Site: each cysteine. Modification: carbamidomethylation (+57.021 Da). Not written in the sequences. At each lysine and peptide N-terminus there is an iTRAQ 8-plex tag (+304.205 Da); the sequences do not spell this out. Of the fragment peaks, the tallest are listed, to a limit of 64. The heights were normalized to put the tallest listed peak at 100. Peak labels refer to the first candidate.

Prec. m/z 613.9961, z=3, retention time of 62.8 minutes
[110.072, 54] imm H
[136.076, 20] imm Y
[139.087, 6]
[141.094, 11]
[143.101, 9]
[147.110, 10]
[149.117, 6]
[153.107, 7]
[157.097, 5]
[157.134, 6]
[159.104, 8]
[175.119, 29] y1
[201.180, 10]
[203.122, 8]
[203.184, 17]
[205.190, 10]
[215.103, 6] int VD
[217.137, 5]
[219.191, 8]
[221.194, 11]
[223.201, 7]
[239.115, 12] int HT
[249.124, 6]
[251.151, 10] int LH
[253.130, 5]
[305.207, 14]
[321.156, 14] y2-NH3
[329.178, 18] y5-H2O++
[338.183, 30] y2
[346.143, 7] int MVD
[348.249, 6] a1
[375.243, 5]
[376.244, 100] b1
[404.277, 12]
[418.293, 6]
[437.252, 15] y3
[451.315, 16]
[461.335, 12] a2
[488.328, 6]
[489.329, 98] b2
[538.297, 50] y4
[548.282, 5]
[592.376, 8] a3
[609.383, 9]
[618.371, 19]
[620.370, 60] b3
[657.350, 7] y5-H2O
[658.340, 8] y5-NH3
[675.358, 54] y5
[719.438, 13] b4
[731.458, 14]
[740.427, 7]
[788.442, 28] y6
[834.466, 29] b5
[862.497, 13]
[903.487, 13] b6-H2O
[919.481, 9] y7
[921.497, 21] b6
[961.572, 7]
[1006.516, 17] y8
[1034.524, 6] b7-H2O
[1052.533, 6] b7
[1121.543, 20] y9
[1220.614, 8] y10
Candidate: AIMVDSMLHTVYR [very strong, 99%]
Modified residues: only the fixed ones | Elemental formula: C74[13C]7H134N21[15N]O22S2 | Calculated mass: 1838.9690 Da | Mass error: -1.4 ppm | Intensity explained: 73% | Backbone bonds with an ion: 12 of 12 | Order not shown by the fragments: none

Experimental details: Derived from Sus scrofa domesticus. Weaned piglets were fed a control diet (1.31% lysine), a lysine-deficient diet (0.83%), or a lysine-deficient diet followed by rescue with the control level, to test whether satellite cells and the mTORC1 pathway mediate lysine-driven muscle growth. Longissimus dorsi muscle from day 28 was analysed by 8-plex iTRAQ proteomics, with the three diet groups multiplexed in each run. The sample: run type: fraction series; strain: Duroc x Landrace x Large White crossbred; material: longissimus dorsi skeletal muscle; multiplexed diets: control (1.31% lysine), lysine deficiency (0.83% lysine), lysine rescue, pooled reference; fraction: 12. Digestion: trypsin. Recorded with HCD fragmentation (instrument: Orbitrap Fusion).